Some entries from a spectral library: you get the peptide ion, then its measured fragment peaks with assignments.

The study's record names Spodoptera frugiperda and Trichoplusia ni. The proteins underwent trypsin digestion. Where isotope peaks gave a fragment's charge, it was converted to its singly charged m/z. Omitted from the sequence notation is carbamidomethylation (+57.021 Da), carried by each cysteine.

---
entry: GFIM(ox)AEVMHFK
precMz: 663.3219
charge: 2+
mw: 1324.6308
ions:
- [110.0717, 6445, "imm H"]
- [120.0811, 10000, "imm F"]
- [127.0869, 1200]
- [129.1025, 3992, "y1-H2O"]
- [130.0866, 2072, "y1-NH3"]
- [136.0759, 3503]
- [147.1130, 3315, "y1"]
- [155.0817, 1307]
- [169.1339, 798]
- [171.1130, 731]
- [175.1194, 3499]
- [177.1025, 9116, "a2"]
- [180.1021, 5308]
- [191.0849, 1016, "int(M(ox)A-CO)"]
- [197.1288, 1371]
- [201.1235, 1251]
- [205.0975, 5815, "b2"]
- [213.0872, 797]
- [217.1357, 2238]
- [219.0801, 1753, "int(M(ox)A)"]
- [233.1650, 2457, "int(FI-CO)"]
- [244.1659, 723]
- [245.1297, 909]
- [251.1028, 1746]
- [257.1395, 1179, "int(HF-CO)"]
- [261.1277, 1595, "int(IM(ox))"]
- [261.1600, 1016, "int(FI)"]
- [269.1058, 1931, "int(MH)"]
- [273.1591, 1085]
- [285.1349, 3191, "int(HF)"]
- [294.1818, 4163, "y2"]
- [318.1818, 4258, "b3"]
- [348.1224, 854, "int(M(ox)AE)"]
- [368.1761, 1406, "int(VMH)"]
- [416.1739, 983, "int(MHF)"]
- [431.2439, 6040, "y3"]
- [497.2180, 822, "int(EVMH)"]
- [529.2687, 1562]
- [540.2598, 1198]
- [562.2819, 3408, "y4"]
- [568.2556, 2073]
- [618.3206, 771]
- [623.2974, 876]
- [651.2936, 1036]
- [661.3503, 1791, "y5"]
- [687.3137, 781]
- [694.3301, 864]
- [715.3126, 1675]
- [733.3459, 773]
- [743.3953, 779]
- [768.4009, 1683]
- [780.3640, 1234]
- [781.3647, 2134]
- [790.3934, 2798, "y6"]
- [798.3584, 879]
- [851.4009, 787]
- [852.4058, 1960]
- [861.4313, 7085, "y7"]
- [917.4362, 1074]
- [944.4679, 6533, "y8-CH4SO"]
- [1002.5247, 1040]
- [1008.4650, 3677, "y8"]
- [1025.5112, 960]
- [1057.5503, 1241, "y9-CH4SO"]
Chance of being right: 0.99

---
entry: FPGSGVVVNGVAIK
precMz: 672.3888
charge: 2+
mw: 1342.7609
ions:
- [110.0717, 3486]
- [120.0811, 8716, "imm F"]
- [127.0869, 1195, "int(PG-CO)"]
- [129.1025, 6382, "y1-H2O"]
- [130.0865, 5024, "y1-NH3"]
- [133.0433, 831]
- [136.0759, 3030]
- [143.1180, 10000, "int(VA-CO)"]
- [147.1129, 8628, "y1"]
- [155.0816, 3628, "int(PG)"]
- [157.0761, 2764]
- [157.1337, 1098]
- [171.1130, 3247, "int(VA)"]
- [175.1193, 1626]
- [183.0554, 1899]
- [183.1131, 1016]
- [185.1651, 1398]
- [187.1441, 1870]
- [199.1077, 1648]
- [199.1806, 1532]
- [201.1235, 2334]
- [213.1600, 927]
- [215.1391, 1033]
- [217.1337, 4663, "a2"]
- [226.1187, 904, "int(SGV-H2O)"]
- [227.1024, 1011]
- [228.1341, 881, "int(GVA)"]
- [242.1135, 2284, "int(PGS)"]
- [244.1293, 908, "int(SGV)"]
- [245.1288, 2195, "b2"]
- [246.1813, 1165]
- [258.1449, 938]
- [260.1971, 2874, "y2"]
- [271.1405, 1395, "int(VNG)"]
- [299.1353, 2278, "int(PGSG)"]
- [302.1506, 1216, "b3"]
- [307.1431, 1027]
- [331.2340, 3193, "y3"]
- [342.1819, 906]
- [370.2094, 3887, "int(VVNG)"]
- [398.2056, 3975, "int(PGSGV)"]
- [469.2798, 999]
- [487.3249, 1515, "y5"]
- [497.2725, 2144, "int(PGSGVV)"]
- [515.3199, 1017]
- [517.2766, 1403]
- [596.3466, 986]
- [601.3679, 2756, "y6"]
- [613.3142, 1199]
- [659.3885, 1082]
- [700.4352, 3940, "y7"]
- [799.5040, 5503, "y8"]
- [815.3654, 1133]
- [858.4852, 1936]
- [898.5782, 895, "y9"]
- [914.4745, 1295, "b10"]
- [928.4500, 1000]
- [955.5958, 2246, "y10"]
- [971.5601, 904]
- [1042.6271, 2013, "y11"]
- [1099.6475, 5283, "y12"]
- [1173.6277, 1917]
- [1178.6901, 1239, "y13-H2O"]
- [1196.7034, 3865, "y13"]
Chance of being right: 0.99

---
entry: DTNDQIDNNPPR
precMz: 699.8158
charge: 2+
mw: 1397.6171
ions:
- [110.0716, 1239]
- [126.0551, 340]
- [129.0659, 337]
- [144.0655, 1302]
- [147.1127, 303]
- [171.0764, 538]
- [175.1190, 3401, "y1"]
- [181.0607, 281]
- [189.0869, 2693, "a2"]
- [198.0874, 337, "int(TN-H2O)"]
- [199.0713, 1903, "b2-H2O"]
- [202.0821, 330, "int(ND-CO)"]
- [203.1025, 430]
- [216.0978, 521, "int(TN)"]
- [217.0818, 2273, "b2"]
- [225.0981, 363]
- [226.0819, 461]
- [230.0771, 1388, "int(ND)"]
- [244.0927, 825, "int(DQ)"]
- [247.1037, 465]
- [255.1450, 303, "y2-NH3"]
- [272.1717, 2260, "y2"]
- [309.1919, 331]
- [313.1142, 988, "b3-H2O"]
- [314.0923, 497]
- [323.0989, 371]
- [331.1242, 805, "b3"]
- [341.1084, 562]
- [351.2138, 637, "y3-H2O"]
- [352.1972, 1960, "y3-NH3"]
- [358.1346, 1362, "int(NDQ)"]
- [369.2245, 10000, "y3"]
- [411.1095, 332]
- [424.1419, 374]
- [428.1412, 878, "b4-H2O"]
- [429.1206, 361, "b4-NH3"]
- [442.1540, 301]
- [445.1670, 284]
- [446.1515, 1761, "b4"]
- [463.1782, 581]
- [466.2407, 562, "y4-NH3"]
- [483.2672, 1562, "y4"]
- [539.1699, 320]
- [551.2103, 310]
- [556.1979, 297, "b5-H2O"]
- [557.1827, 724, "b5-NH3"]
- [574.2078, 623, "b5"]
- [580.2820, 344, "y5-NH3"]
- [597.3098, 4070, "y5"]
- [682.2790, 383]
- [695.3112, 600, "y6-NH3"]
- [708.3435, 566]
- [712.3362, 8188, "y6"]
- [808.3955, 313, "y7-NH3"]
- [823.3719, 534]
- [825.4203, 5796, "y7"]
- [835.4034, 580]
- [936.4530, 1385, "y8-NH3"]
- [953.4797, 2499, "y8"]
- [1050.4833, 287]
- [1052.4657, 282]
- [1068.5059, 2303, "y9"]
- [1165.5262, 373, "y10-NH3"]
- [1182.5476, 926, "y10"]
Chance of being right: 0.99

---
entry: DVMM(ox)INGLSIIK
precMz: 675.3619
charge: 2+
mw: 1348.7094
ions:
- [110.0715, 1273]
- [120.0810, 2642]
- [127.0867, 1055]
- [129.0659, 1252]
- [129.1024, 2891, "y1-H2O"]
- [130.0863, 2117, "y1-NH3"]
- [136.0757, 10000]
- [146.0599, 969]
- [147.1128, 4197, "y1"]
- [157.0971, 1021]
- [159.0916, 5659]
- [173.1286, 1328]
- [174.0548, 2375]
- [175.1190, 2012]
- [183.1494, 1401]
- [185.1647, 1089]
- [187.1076, 5186, "a2"]
- [196.1445, 2551]
- [197.1286, 3557]
- [198.0584, 2117]
- [201.1234, 1368]
- [214.1549, 4836]
- [215.1027, 3665, "b2"]
- [215.1388, 901]
- [217.0813, 1283]
- [217.1365, 901]
- [224.1393, 2375]
- [229.1178, 1004]
- [242.1500, 2083]
- [245.0759, 896]
- [245.1319, 1445]
- [249.1597, 5161]
- [260.1970, 2251, "y2"]
- [272.1760, 1343]
- [277.1545, 1348]
- [279.0826, 1757]
- [284.1256, 1122]
- [296.1967, 1061]
- [300.1711, 1523]
- [324.1896, 933]
- [346.1429, 1501, "b3"]
- [347.2290, 2319]
- [358.1594, 1077]
- [386.1880, 898]
- [429.2139, 943]
- [431.2113, 2686]
- [460.3133, 2632, "y4"]
- [630.4201, 886, "y6"]
- [680.3979, 3481]
- [714.3824, 1658]
- [728.3628, 963]
- [744.4637, 2766, "y7"]
- [793.4883, 1497]
- [799.4045, 1638]
- [857.5455, 3066, "y8"]
- [881.4815, 1876]
- [894.5297, 1936]
- [940.5831, 1097, "y9-CH4SO"]
- [1004.5838, 1061, "y9"]
- [1009.5547, 3511]
- [1071.5348, 2246]
- [1108.6250, 2881]
- [1331.7552, 1779]
- [1340.6953, 3062]
Chance of being right: 0.99

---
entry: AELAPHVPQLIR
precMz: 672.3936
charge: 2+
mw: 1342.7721
ions:
- [110.0715, 1754, "imm H"]
- [120.0810, 1716]
- [129.1023, 1726]
- [130.0865, 829]
- [133.0434, 284]
- [136.0758, 1902]
- [141.1021, 444, "int(AP-CO)"]
- [145.0760, 546]
- [147.1127, 1565]
- [155.0816, 458]
- [155.1179, 325]
- [157.0970, 291]
- [158.0916, 287, "y1-NH3"]
- [166.0613, 668]
- [169.0969, 320, "int(AP)"]
- [173.0920, 1171, "a2"]
- [173.1282, 385]
- [175.1191, 2129, "y1"]
- [180.1021, 282]
- [183.0553, 1582]
- [183.1128, 444]
- [183.1491, 671]
- [185.1286, 349, "int(LA)"]
- [185.1650, 456]
- [187.1441, 681]
- [199.1803, 292]
- [200.1394, 1846]
- [201.0870, 4658, "b2"]
- [201.1234, 464]
- [207.1249, 562, "int(PH-CO)"]
- [209.1404, 573, "int(HV-CO)"]
- [211.1440, 688]
- [215.1386, 404]
- [226.1188, 419, "int(PQ)"]
- [226.1543, 497]
- [228.1342, 499]
- [233.1645, 456]
- [235.1190, 4797, "int(PH)"]
- [237.1349, 789, "int(HV)"]
- [244.1655, 1929]
- [249.1591, 301]
- [267.1156, 287]
- [286.1762, 355, "a3"]
- [314.1708, 3311, "b3"]
- [334.1868, 1075, "int(PHV)"]
- [339.2027, 438, "int(PQL)"]
- [342.1636, 344]
- [385.2083, 310, "b4"]
- [452.2866, 278, "int(PQLI)"]
- [609.3751, 552, "y5-NH3"]
- [619.3192, 437, "b6"]
- [626.3983, 7729, "y5"]
- [718.3918, 283, "b7"]
- [725.4670, 2676, "y6"]
- [845.4515, 387]
- [862.5259, 2527, "y7"]
- [875.3626, 2062]
- [959.5791, 10000, "y8"]
- [988.4457, 1102]
- [1030.6163, 1290, "y9"]
- [1073.5397, 861]
- [1101.5320, 309]
- [1143.7000, 312, "y10"]
- [1146.6128, 455]
Chance of being right: 0.99

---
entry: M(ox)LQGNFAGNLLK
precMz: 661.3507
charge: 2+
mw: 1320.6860
ions:
- [110.0717, 854]
- [120.0811, 1797, "imm F"]
- [124.1124, 749]
- [129.1025, 1260, "y1-H2O"]
- [130.0324, 762]
- [130.0865, 1097, "y1-NH3"]
- [141.0660, 842]
- [141.1023, 898]
- [147.1129, 2157, "y1"]
- [148.0428, 428]
- [159.0766, 1202]
- [166.0865, 1125]
- [169.1337, 5503]
- [172.0717, 503, "int(GN)"]
- [175.1193, 403]
- [187.0716, 1877]
- [187.0901, 444]
- [195.0882, 467]
- [197.1286, 992, "b2-CH4SO"]
- [217.1370, 721]
- [233.1320, 10000, "a2"]
- [235.0927, 345]
- [243.1095, 460, "int(AGN)"]
- [244.1657, 635]
- [252.1348, 533]
- [260.1971, 1598, "y2"]
- [261.1268, 2263, "b2"]
- [280.1305, 667]
- [283.1034, 780]
- [285.1559, 914, "int(GNL)"]
- [297.1563, 315]
- [308.1588, 407]
- [318.1118, 549]
- [319.1417, 317, "int(GNF)"]
- [325.1874, 1908, "b3-CH4SO"]
- [356.1927, 478, "int(AGNL)"]
- [373.2811, 746, "y3"]
- [389.1836, 1914, "b3"]
- [402.1776, 502]
- [410.2405, 310]
- [428.2503, 858]
- [430.1735, 1022]
- [487.3243, 529, "y4"]
- [501.2097, 665]
- [518.2365, 1041]
- [527.3203, 343, "y5-NH3"]
- [544.3459, 2334, "y5"]
- [615.3838, 1794, "y6"]
- [657.2990, 663]
- [672.2744, 445]
- [674.3289, 363]
- [762.4518, 1154, "y7"]
- [785.3583, 1130]
- [874.4055, 448]
- [876.4947, 579, "y8"]
- [916.4904, 387, "y9-NH3"]
- [933.5150, 3125, "y9"]
- [1005.4493, 332]
- [1043.5649, 925]
- [1044.5500, 1959, "y10-NH3"]
- [1061.5759, 1038, "y10"]
- [1174.6611, 326, "y11"]
- [1184.6399, 528]
- [1184.6490, 380]
Chance of being right: 0.99